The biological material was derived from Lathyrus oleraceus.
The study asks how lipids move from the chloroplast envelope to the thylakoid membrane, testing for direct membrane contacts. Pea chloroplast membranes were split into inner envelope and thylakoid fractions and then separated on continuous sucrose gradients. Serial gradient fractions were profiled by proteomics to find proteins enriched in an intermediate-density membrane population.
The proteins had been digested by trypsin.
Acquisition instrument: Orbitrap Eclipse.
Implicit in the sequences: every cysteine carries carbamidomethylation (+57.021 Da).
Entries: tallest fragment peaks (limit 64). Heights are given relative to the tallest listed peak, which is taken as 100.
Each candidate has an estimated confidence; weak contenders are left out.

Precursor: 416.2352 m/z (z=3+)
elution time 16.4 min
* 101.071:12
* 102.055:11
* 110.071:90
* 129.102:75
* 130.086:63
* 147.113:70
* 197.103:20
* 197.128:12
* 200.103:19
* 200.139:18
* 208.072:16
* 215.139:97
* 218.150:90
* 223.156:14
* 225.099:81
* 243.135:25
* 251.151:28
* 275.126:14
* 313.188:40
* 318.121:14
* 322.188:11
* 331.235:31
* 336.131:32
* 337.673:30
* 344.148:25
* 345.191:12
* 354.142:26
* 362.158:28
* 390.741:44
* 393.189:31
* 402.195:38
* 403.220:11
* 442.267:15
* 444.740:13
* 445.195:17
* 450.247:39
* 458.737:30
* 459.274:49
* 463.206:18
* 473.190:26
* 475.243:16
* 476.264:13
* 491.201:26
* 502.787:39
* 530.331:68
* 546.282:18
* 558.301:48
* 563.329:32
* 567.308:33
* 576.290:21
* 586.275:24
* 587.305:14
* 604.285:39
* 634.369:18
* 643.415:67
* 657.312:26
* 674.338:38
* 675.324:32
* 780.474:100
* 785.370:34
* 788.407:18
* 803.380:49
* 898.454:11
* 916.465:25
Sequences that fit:
1. LESHHLAQIAK (99%)
Mods: none | Formula: C55H91N17O16 | Calculated mass: 1245.6830 Da | Bond coverage: 10 of 10 | Residues whose order the peaks leave open: none
Interpreted peaks:
* 101.071:12 imm(Q)
* 102.055:11 imm(E)
* 110.071:90 imm(H)
* 129.102:75 y1-18
* 130.086:63 y1-17
* 147.113:70 y1
* 197.103:20 internal-SH-28
* 197.128:12 n/a
* 200.103:19 internal-AQ
* 200.139:18 y2-18
* 208.072:16 n/a
* 215.139:97 a2
* 218.150:90 y2
* 223.156:14 internal-HL-28
* 225.099:81 internal-SH
* 243.135:25 b2
* 251.151:28 internal-HL
* 275.126:14 internal-HH
* 313.188:40 internal-LAQ
* 318.121:14 n/a
* 322.188:11 internal-HLA
* 331.235:31 y3
* 336.131:32 internal-ESH-18
* 337.673:30 n/a
* 344.148:25 internal-SHH-18
* 345.191:12 n/a
* 354.142:26 internal-ESH
* 362.158:28 internal-SHH
* 390.741:44 y7^2+
* 393.189:31 n/a
* 402.195:38 n/a
* 403.220:11 n/a
* 442.267:15 y4-17
* 444.740:13 n/a
* 445.195:17 n/a
* 450.247:39 internal-HLAQ
* 458.737:30 b8^2+
* 459.274:49 y8^2+
* 463.206:18 n/a
* 473.190:26 n/a
* 475.243:16 internal-SHHL
* 476.264:13 n/a
* 491.201:26 internal-ESHH
* 502.787:39 y9^2+
* 530.331:68 y5
* 546.282:18 n/a
* 558.301:48 y10-18^2+
* 563.329:32 n/a
* 567.308:33 y10^2+
* 576.290:21 a5
* 586.275:24 b5-18
* 587.305:14 n/a
* 604.285:39 b5
* 634.369:18 n/a
* 643.415:67 y6
* 657.312:26 n/a
* 674.338:38 n/a
* 675.324:32 n/a
* 780.474:100 y7
* 785.370:34 n/a
* 788.407:18 b7
* 803.380:49 n/a
* 898.454:11 b8-18
* 916.465:25 b8